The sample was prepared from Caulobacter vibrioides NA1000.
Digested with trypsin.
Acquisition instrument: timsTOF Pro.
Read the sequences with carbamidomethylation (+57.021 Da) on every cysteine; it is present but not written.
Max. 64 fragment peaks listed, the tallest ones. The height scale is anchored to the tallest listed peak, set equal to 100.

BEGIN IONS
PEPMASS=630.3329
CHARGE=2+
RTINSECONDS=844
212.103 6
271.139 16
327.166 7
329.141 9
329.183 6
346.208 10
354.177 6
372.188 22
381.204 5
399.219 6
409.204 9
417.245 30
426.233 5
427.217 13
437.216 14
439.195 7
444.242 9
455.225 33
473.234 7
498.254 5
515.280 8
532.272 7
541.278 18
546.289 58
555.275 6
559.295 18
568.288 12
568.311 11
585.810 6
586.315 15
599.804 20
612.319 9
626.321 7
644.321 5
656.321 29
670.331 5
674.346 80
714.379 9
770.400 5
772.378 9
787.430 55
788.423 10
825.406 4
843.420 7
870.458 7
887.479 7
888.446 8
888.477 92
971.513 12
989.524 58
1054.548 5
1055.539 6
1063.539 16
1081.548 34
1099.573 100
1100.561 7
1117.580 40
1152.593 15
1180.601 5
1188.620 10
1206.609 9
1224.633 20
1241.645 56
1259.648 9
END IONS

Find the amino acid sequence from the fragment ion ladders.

In neutral form, the 2+ precursor at m/z 630.3329 has a mass of 1258.651 Da.

We read the y series from the C-terminus, starting from water plus a proton (19.018):
y? 346.208: +327.190 = a gap, left open
y? 417.245: +71.037 = A
y? 546.289: +129.044 = E
y? 674.346: +128.057 = Q
y? 787.430: +113.084 = L/I
y? 888.477: +101.047 = T
y? 989.524: +101.047 = T
y? 1117.580: +128.056 = Q
y? 1188.620: +71.040 = A
Remaining mass between the last y ion and MH+: 71.04 = A

Here is the b series, read from the N-terminus and starting from a proton (1.007):
b? 271.139: +270.132 = perhaps N + R (order unknown)
b? 372.188: +101.049 = T
b? 473.234: +101.046 = T
b? 586.315: +113.081 = L/I
b? 714.379: +128.064 = Q
b? 843.420: +129.041 = E

From these steps alone: AAQTTLQEA[gap 327.190]. L is written for L/I.

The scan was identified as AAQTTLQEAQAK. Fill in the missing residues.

327.190 = QAK (calculated 327.191)
Its calculated mass is 1258.652 Da, and the precursor gives 1258.651.

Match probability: 0.99
Annotated peaks:
y10-H2O: 1099.573
y8: 888.477
y6: 674.346
y9: 989.524
y5: 546.289
y7: 787.430
y10: 1117.580
b5-H2O: 455.225
y4: 417.245
b4: 372.188
y10++: 559.295
b3: 271.139
b6: 586.315
y9-H2O: 971.513
b6-H2O: 568.311
y11: 1188.620
y3: 346.208
internal QTTL: 444.242
b7: 714.379
b8: 843.420
y10-NH3: 1100.561
b5: 473.234
y11-H2O++: 585.810
b4-H2O: 354.177
y3-NH3: 329.183
y7-NH3: 770.400
b8-H2O: 825.406